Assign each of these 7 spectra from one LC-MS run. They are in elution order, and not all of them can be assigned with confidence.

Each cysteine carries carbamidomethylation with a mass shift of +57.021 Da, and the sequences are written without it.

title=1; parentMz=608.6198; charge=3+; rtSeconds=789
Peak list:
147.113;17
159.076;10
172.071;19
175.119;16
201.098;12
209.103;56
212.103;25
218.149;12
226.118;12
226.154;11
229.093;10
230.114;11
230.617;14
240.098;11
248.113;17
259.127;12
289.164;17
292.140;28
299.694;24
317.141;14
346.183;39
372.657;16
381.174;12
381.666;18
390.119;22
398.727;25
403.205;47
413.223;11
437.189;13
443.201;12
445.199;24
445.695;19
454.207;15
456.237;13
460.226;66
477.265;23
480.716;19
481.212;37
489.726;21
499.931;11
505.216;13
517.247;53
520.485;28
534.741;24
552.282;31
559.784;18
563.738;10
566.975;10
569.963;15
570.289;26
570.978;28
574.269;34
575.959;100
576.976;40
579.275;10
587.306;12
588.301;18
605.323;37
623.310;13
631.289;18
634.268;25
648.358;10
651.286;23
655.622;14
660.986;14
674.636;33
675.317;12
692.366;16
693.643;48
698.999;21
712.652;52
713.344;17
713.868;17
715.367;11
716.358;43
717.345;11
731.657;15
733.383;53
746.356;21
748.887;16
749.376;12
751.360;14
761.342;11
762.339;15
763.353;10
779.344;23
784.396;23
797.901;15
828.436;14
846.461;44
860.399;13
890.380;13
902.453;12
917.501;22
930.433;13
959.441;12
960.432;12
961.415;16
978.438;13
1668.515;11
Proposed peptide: WRFPARPGT(ph)TGGGGGGGR
Conf.: fairly confident, 95%
Error: -0.1 ppm
Protein match: Histone-lysine N-methyltransferase 2A (Kmt2a, P55200)
Species: Mus musculus
Interpreted peaks:
mz,ion
172.071,GGG internal
175.119,y1+
229.093,GGGG internal
230.617,y6++
259.127,y7++
289.164,y3+
346.183,y4+
403.205,y5+
443.201,y6-NH3+
460.226,y6+
517.247,y7+
574.269,y8+
575.959,precursor-H3PO4+++
587.306,b4+
605.323,b11-H3PO4++
675.317,y9+

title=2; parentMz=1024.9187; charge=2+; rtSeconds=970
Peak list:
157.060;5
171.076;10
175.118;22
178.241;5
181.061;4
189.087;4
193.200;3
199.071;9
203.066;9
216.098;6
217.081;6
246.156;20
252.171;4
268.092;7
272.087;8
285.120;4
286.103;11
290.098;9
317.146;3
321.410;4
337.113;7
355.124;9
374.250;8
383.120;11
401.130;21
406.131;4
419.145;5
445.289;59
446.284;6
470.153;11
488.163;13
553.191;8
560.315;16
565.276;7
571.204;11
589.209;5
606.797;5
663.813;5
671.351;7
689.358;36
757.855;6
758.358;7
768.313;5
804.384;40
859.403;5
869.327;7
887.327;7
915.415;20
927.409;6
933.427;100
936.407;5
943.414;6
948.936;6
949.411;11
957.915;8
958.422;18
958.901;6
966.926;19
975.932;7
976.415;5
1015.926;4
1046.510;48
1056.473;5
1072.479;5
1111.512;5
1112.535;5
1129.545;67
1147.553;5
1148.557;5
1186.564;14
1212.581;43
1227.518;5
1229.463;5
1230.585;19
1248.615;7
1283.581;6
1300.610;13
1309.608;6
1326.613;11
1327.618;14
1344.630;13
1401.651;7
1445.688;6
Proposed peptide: ESSDSTNTT(ph)IEDEDAKAR
Conf.: fairly confident, 95%
Error: +0.5 ppm
Protein match: Calcium/calmodulin-dependent protein kinase type II subunit beta (Camk2b, P28652)
Species: Mus musculus
Interpreted peaks:
mz,ion
175.118,y1+
189.087,a2+
199.071,b2-H2O+
203.066,SD internal
216.098,TN internal
217.081,b2+
246.156,y2+
272.087,SSD-H2O internal
286.103,b3-H2O+
290.098,SSD internal
317.146,TNT internal
374.250,y3+
401.130,b4-H2O+
419.145,b4+
445.289,y4+
488.163,b5-H2O+
560.315,y5+
565.276,y10-H3PO4++
589.209,b6-H2O+
671.351,y6-H2O+
689.358,y6+
804.384,y7+
915.415,y8-H2O+
933.427,y8+
975.932,precursor-H3PO4++
1046.510,y9+
1129.545,y10-H3PO4+
1227.518,y10+
1230.585,y11-H3PO4+
1344.630,y12-H3PO4+
1445.688,y13-H3PO4+

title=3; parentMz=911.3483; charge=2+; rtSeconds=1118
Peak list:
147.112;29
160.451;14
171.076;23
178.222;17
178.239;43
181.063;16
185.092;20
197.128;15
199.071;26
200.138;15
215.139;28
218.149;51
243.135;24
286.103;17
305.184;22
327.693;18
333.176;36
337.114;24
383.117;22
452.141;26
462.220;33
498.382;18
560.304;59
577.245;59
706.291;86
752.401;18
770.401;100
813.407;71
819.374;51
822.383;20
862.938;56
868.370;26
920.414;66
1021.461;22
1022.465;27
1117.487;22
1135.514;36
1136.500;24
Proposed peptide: ES(ph)SDSTNTTIEDEDAK
Conf.: doubtful, 35%
Lower-ranked matches: ESS(ph)DSTNTTIEDEDAK (doubtful, 30%); ESSDS(ph)TNTTIEDEDAK (doubtful, 25%); ESSDST(ph)NTTIEDEDAK (doubtful, 5%)
Positional isomers that this scan does not fully resolve.
Protein match: Calcium/calmodulin-dependent protein kinase type II subunit beta (Camk2b, P28652)
Species: Mus musculus
Interpreted peaks under the best match:
mz,ion
147.112,y1+
197.128,TI-H2O internal
199.071,b2-H3PO4+
200.138,y2-H2O+
215.139,TI internal
218.149,y2+
243.135,IE internal
286.103,b3-H3PO4+
333.176,y3+
462.220,y4+
577.245,y5+
706.291,y6+
819.374,y7+
920.414,y8+
1021.461,y9+
1022.465,y9+ isotope
1117.487,y10-H2O+
1135.514,y10+

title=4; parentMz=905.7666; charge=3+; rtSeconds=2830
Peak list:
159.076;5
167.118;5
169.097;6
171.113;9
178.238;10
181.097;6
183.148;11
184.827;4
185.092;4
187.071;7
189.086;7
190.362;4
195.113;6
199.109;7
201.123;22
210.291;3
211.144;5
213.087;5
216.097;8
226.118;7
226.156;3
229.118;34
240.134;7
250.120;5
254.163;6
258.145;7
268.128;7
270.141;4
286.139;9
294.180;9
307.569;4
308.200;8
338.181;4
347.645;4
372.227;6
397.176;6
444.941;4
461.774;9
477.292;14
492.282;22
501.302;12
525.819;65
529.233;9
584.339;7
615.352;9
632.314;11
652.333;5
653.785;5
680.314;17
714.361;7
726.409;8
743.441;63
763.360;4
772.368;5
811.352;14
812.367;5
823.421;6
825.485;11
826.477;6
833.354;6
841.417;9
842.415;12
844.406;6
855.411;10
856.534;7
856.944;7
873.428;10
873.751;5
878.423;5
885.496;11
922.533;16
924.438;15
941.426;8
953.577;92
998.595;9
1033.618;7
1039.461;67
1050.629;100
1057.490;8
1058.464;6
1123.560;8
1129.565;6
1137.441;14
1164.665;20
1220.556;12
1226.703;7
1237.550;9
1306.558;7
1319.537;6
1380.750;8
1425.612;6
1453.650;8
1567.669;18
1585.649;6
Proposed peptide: VEMPRQNS(ph)DPTSENPPLPTRIEK
Conf.: confident, 99%
Error: +1.6 ppm
Protein match: Traf2 and NCK-interacting protein kinase (Tnik, P83510)
Species: Mus musculus
Interpreted peaks:
mz,ion
167.118,PP-CO internal
171.113,PT-CO internal
181.097,PT-H2O internal
183.148,PL-CO internal
185.092,DP-CO internal
189.086,TS internal
195.113,PP internal
199.109,PT internal
201.123,a2+
211.144,PL internal
213.087,DP internal
229.118,b2+
254.163,PR internal
258.145,y2-H2O+
268.128,PTS-H2O internal
286.139,PTS internal
308.200,PPL internal
372.227,y6++
477.292,y8++
525.819,y9++
726.409,y6-NH3+
743.441,y6+
855.411,b7+
856.534,y7+
924.438,b8-H3PO4+
953.577,y8+
1039.461,b9-H3PO4+
1050.629,y9+
1129.565,y20-H3PO4++
1137.441,b9+
1164.665,y10+
1220.556,b21++
1237.550,b11-H3PO4+
1380.750,y12+
1453.650,b13-H3PO4+
1567.669,b14-H3PO4+

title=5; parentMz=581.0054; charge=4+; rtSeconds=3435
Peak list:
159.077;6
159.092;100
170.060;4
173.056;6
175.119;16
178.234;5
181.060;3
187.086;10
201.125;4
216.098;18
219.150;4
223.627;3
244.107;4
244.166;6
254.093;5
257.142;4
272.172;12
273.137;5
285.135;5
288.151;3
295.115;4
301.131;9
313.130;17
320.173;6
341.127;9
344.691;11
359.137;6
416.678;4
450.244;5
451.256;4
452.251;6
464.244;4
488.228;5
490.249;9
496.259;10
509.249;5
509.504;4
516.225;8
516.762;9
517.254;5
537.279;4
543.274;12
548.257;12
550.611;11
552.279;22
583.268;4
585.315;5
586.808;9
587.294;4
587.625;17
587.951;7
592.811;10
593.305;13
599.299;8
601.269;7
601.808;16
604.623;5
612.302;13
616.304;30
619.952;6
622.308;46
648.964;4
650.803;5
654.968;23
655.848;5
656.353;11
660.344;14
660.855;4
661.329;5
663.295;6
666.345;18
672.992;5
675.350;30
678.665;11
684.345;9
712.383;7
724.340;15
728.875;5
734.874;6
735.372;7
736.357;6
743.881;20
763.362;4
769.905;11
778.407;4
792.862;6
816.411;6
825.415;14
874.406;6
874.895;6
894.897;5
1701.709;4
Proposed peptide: DGWSQYHFVAS(ph)SSTIERDR
Conf.: tentative, 45%
Lower-ranked matches: DGWSQYHFVASS(ph)STIERDR (doubtful, 30%); DGWSQYHFVASSS(ph)TIERDR (doubtful, 20%); DGWSQYHFVASSST(ph)IERDR (doubtful, 5%)
Positional isomers that this scan does not fully resolve.
Protein match: Catenin delta-2 (Ctnnd2, O35927)
Species: Mus musculus
Interpreted peaks under the best match:
mz,ion
159.092,imm W
173.056,b2+
175.119,y1+
223.627,y3++
288.151,y4++
341.127,b3-H2O+
344.691,y5++
359.137,b3+
516.225,SQYH internal
516.762,y9-H3PO4++
552.279,y10-H3PO4++
583.268,y14+++
601.269,y10++
601.808,y11-H3PO4++
650.803,y11++
654.968,y16+++
675.350,y12-H3PO4++
724.340,y12++
743.881,y13-H3PO4++
792.862,y13++
825.415,y14-H3PO4++
874.406,y14++

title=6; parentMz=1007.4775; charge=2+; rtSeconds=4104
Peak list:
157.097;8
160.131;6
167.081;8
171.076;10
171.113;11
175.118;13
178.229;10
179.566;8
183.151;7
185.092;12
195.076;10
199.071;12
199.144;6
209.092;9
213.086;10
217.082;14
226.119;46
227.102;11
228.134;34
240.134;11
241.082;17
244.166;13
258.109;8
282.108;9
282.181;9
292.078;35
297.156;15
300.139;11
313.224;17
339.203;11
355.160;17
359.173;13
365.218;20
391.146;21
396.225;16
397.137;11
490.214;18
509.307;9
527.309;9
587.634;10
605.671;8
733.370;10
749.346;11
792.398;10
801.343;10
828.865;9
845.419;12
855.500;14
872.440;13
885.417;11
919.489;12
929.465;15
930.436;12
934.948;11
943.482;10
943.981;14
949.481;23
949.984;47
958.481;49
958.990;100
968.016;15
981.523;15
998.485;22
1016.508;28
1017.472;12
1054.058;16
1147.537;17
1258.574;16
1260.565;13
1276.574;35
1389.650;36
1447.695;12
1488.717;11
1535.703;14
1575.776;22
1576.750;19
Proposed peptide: GLGISVLEMSHRSS(ph)DFAK
Conf.: tentative, 50%
Lower-ranked matches: GLGISVLEMSHRS(ph)SDFAK (tentative, 45%); GLGISVLEMS(ph)HRSSDFAK (doubtful, 5%)
Positional isomers that this scan does not fully resolve.
Protein match: Phosphoserine aminotransferase (Psat1, Q99K85)
Species: Mus musculus
Interpreted peaks under the best match:
mz,ion
171.113,b2+
228.134,b3+
365.218,y3+
509.307,b6-H2O+
527.309,b6+
792.398,y7-H3PO4+
828.865,y14-NH3++
885.417,y15-NH3++
929.465,y8-H3PO4+
958.481,precursor-H3PO4++
958.990,precursor-H3PO4++ isotope
998.485,precursor-H2O++
1016.508,y9-H3PO4+
1147.537,y10-H3PO4+
1276.574,y11-H3PO4+
1389.650,y12-H3PO4+
1488.717,y13-H3PO4+
1575.776,y14-H3PO4+

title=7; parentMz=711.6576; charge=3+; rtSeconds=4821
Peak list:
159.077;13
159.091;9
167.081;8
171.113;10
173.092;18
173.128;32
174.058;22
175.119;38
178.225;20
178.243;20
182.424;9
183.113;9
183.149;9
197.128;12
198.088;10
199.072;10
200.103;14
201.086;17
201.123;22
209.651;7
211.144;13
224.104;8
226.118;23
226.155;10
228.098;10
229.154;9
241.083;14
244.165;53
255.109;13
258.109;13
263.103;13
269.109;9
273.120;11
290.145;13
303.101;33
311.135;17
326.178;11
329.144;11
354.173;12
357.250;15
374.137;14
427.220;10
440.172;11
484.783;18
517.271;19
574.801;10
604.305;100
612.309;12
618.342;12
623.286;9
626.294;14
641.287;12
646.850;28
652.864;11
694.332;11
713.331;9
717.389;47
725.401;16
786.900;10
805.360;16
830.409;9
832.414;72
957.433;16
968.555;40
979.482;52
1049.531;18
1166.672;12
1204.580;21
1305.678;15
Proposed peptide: GTGGVDTAATGS(ph)VFDISNLDR
Conf.: tentative, 60%
Lower-ranked matches: GTGGVDTAAT(ph)GSVFDISNLDR (doubtful, 20%); GTGGVDT(ph)AATGSVFDISNLDR (doubtful, 15%)
Positional isomers that this scan does not fully resolve.
Protein match: Creatine kinase U-type, mitochondrial (Ckmt1, P30275)
Species: Mus musculus
Interpreted peaks under the best match:
mz,ion
159.077,b2+
175.119,y1+
198.088,b3-H2O+
255.109,b4-H2O+
273.120,b4+
290.145,y2+
329.144,GGVD internal
354.173,b5-H2O+
517.271,y4+
604.305,y5+
641.287,b8-H2O+
717.389,y6+
832.414,y7+
957.433,b12-H3PO4+
979.482,y8+

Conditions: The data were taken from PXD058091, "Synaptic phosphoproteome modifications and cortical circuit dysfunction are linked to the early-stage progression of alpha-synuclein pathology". Biological source: Mus musculus. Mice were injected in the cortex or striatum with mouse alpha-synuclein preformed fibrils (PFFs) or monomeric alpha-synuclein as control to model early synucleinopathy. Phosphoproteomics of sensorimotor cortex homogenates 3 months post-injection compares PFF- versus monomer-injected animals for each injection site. Cortex homogenized in ammonium bicarbonate with inhibitors, acetone precipitated, reduced/alkylated (iodoethanol), barocycler trypsin digestion, C18 desalting, PolyMAC phosphopeptide enrichment; nanoLC C18 160-min gradient, Orbitrap Fusion Lumos DDA HCD. Sample details: strain: C57; material: sensorimotor cortex homogenate; treatment: alpha-synuclein preformed fibrils; time: 3 months post-injection; extract: phosphopeptide enrichment (PolyMAC). Digestion of the proteins employed trypsin. Instrument = Orbitrap Fusion Lumos; fragmentation = HCD.